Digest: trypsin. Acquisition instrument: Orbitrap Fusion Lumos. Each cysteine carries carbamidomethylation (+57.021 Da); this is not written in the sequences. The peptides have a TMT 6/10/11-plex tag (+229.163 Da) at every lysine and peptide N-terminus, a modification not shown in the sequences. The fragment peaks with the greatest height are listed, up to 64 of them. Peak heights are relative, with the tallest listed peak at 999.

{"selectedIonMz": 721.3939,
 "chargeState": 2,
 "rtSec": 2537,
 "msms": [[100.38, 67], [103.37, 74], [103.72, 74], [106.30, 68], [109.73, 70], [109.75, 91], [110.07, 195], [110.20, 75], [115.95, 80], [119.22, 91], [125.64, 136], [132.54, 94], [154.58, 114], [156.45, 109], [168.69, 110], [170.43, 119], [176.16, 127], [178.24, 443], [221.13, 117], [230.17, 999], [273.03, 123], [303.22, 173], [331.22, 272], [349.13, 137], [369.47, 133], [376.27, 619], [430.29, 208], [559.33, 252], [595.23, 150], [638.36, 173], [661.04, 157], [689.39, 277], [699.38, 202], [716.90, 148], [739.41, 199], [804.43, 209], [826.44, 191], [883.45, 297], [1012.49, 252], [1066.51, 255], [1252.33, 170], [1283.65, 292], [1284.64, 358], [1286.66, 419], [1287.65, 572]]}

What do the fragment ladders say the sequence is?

Neutral mass 1440.773 Da (precursor m/z 721.3939, 2+).

y ladder (C-terminus first), start = water + proton (19.018):
y1 376.27: +357.25 = K(+229.16)
y3 638.36: +262.09 = tentatively D + F, or M + M, order unknown
y4 739.41: +101.05 = T
y5 826.44: +87.03 = S
y6 883.45: +57.01 = G
y7 1012.49: +129.04 = E
Whole peptide (MH+) minus the last y ion: 429.29 = tentatively L/I + S, or T + V, after taking off the terminal +229.16, order unknown

b series read N-terminus first; origin at a proton (1.007):
b1 331.22: +330.21 = T with the terminal +229.16
b2 430.29: +99.07 = V
b3 559.33: +129.04 = E
b? 804.43: +245.10 = tentatively M + N, order unknown
b? 1066.51: +262.08 = tentatively D + F, or D + M(+15.99), or M + M, order unknown
Going from the last b ion to the whole peptide (MH+ minus water): 357.26 = K(+229.16)

Reading, N- to C-terminus: TVEGST<262.08>K (unresolved stretches are given as masses).

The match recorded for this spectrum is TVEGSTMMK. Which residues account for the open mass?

MM accounts for the 262.08 gap (calc. 262.081).
Peptide mass: 1440.772 Da (calculated).

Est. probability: 99%
Fragment ions: 230.17 (intact tag); 303.22 (a1); 331.22 (b1); 376.27 (y1); 430.29 (b2); 559.33 (b3); 638.36 (y3); 739.41 (y4); 804.43 (b6); 826.44 (y5); 883.45 (y6); 1012.49 (y7); 1066.51 (b8)